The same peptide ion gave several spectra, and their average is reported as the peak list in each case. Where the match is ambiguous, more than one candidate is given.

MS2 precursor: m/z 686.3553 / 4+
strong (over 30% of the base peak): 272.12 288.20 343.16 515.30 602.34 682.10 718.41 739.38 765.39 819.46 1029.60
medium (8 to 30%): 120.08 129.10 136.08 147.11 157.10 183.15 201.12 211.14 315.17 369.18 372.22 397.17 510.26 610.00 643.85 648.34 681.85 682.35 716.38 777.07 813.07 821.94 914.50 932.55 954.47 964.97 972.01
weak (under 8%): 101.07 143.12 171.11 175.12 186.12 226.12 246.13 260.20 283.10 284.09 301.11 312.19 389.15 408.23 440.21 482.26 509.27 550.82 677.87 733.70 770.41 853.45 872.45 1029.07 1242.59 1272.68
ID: QGDLIC(+57.02)LDGKLGADGNALFRQPDLR
Match confidence: 90%
PTMs: carbamidomethylation on C6
Explained intensity: 35%
Bonds covered: 10 of 24
Protein match: Succinate--CoA ligase [ADP-forming] subunit beta (sucC, P0A836)
Position in protein: 206-230
Protein's organism: Escherichia coli
Order not shown by the fragments: Q1-D3, C6-L7, G9-K10, G12-D14, G15-D23
Marked peaks: 101.07 a(1)+, 120.08 imm. F, 175.12 y(1)+, 283.10 b(3)-H2O+, 284.09 b(3)-NH3+, 288.20 y(2)+, 301.11 b(3)+, 389.15 int C(+57.02)LD, 397.17 b(4)-NH3+, 509.27 b(5)-H2O+, 510.26 b(5)-NH3+, 610.00 y(17)+++, 643.85 y(11)++, 648.34 y(18)+++, 681.85 p-H2O++++, 682.10 p-NH3++++, 682.35 p-NH3++++ isotope, 739.38 y(20)+++, 765.39 y(14)++, 777.07 y(21)+++, 821.94 y(15)++, 914.50 y(17)++, 972.01 y(18)++

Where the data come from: The sample comes from Escherichia coli. Peptide fragmentation: HCD.